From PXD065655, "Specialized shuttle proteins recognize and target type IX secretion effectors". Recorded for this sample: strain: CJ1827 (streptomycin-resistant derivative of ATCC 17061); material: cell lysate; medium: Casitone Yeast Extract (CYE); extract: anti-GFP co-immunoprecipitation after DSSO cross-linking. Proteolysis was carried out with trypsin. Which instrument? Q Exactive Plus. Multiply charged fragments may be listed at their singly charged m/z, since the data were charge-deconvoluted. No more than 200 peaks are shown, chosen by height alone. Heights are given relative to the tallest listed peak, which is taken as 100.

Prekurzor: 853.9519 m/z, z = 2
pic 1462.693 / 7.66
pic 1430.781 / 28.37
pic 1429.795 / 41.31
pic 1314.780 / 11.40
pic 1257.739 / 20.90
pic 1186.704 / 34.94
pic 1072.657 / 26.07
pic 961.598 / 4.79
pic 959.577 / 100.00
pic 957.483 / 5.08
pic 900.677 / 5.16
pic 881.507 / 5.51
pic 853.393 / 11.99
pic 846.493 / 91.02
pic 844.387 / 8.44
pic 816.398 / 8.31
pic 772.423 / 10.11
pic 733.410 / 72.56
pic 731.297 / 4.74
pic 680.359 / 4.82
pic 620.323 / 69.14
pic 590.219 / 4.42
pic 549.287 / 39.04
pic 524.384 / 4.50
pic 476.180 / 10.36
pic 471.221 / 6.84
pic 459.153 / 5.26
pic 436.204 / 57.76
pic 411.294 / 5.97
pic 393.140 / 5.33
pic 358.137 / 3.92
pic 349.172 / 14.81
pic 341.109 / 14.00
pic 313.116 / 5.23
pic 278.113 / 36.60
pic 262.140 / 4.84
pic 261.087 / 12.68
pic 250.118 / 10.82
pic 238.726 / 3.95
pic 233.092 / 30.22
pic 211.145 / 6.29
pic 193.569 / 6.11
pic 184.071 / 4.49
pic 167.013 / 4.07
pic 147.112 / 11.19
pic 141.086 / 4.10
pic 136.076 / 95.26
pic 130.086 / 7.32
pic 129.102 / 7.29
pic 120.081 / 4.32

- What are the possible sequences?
  YNN[Deamidated]GANLLLLAISSDK (99%)

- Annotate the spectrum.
  129.102: y1-H2O, 130.086: y1-NH3, 136.076: Y immonium, 147.112: y1, 250.118: a2, 261.087: b2-NH3, 262.140: y2, 278.113: b2, 349.172: y3, 358.137: internal NN[Deamidated]GA, 393.140: b3, 411.294: internal LLLA, 436.204: y4, 549.287: y5, 620.323: y6, 731.297: b7-NH3, 733.410: y7, 772.423: y15++, 844.387: b8-NH3, 846.493: y8, 959.577: y9, 1072.657: y10, 1186.704: y11, 1257.739: y12, 1429.795: y14

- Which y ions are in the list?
  y1, y2, y3, y4, y5, y6, y7, y8, y9, y10, y11, y12, y14 and y15.

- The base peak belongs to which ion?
  That peak, m/z 959.577, is y9: the last 9 residues (LLLAISSDK), charge 1+.

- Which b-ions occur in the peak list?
  b2 and b3.

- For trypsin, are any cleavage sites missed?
  The peptide contains none.